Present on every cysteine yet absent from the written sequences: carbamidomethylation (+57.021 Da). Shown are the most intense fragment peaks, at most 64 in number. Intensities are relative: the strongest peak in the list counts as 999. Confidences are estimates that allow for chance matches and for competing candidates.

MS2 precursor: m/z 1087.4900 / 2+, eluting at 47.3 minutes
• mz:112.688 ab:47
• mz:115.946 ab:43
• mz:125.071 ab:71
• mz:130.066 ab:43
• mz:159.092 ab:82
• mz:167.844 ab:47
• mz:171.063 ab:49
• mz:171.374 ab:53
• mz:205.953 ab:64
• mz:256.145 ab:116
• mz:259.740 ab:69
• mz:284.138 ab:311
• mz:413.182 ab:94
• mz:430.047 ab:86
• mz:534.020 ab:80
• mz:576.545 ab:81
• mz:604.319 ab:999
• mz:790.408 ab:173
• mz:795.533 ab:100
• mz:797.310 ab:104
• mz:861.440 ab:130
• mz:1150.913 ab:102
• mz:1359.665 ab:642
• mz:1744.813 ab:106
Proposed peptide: PWEGTDEPGSAWAWPGFQR
Posterior probability: 0.90
Matched intensity: 72%
From protein: Torsin-3A (TOR3A, Q9H497)
Observed mass: 2172.965 Da
Order not fixed by the main ion series: P1-W2, G4-E7, P8-W12, P15-R19
What each peak is:
604.319  y5
1359.665  y12
284.138  b2
790.408  y6
861.440  y7
256.145  a2
797.310  b7-H2O
413.182  b3
159.092  Imm-W

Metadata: Organism of origin: Homo sapiens. Proteins were proteolysed with trypsin. The fragments were produced by HCD.